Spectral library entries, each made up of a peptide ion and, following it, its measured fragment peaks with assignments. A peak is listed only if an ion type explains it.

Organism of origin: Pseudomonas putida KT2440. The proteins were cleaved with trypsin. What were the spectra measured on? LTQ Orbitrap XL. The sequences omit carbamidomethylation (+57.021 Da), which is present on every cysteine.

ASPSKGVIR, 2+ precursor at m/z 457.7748
70.07 <26> "Imm-P"
84.08 <4> "Imm-K-NH3"
86.10 <7> "Imm-L/I"
131.08 <12> "a2"
159.08 <10> "b2"
175.12 <17> "y1"
185.09 <4> "internal SP"
378.74 <100> "y7^2+"
422.25 <20> "y8^2+"
444.29 <10> "y4"
448.77 <15> "precursor-H2O^2+"
572.39 <4> "y5"
756.47 <16> "y7"
Est. probability: 0.99

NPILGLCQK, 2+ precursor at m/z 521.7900
84.08 <9> "Imm-K-NH3"
86.10 <100> "Imm-L/I"
129.10 <30> "y1-H2O"
147.11 <17> "y1"
183.15 <23> "internal PI-CO"
184.11 <7> "a2"
195.08 <7> "b2-NH3"
211.14 <12> "internal PI"
212.10 <16> "b2"
308.16 <36> "b3-NH3"
325.19 <48> "b3"
435.20 <14> "y3"
464.77 <8> "y8^2+"
548.28 <3> "y4"
605.31 <87> "y5"
718.39 <79> "y6"
831.47 <14> "y7"
Est. probability: 0.99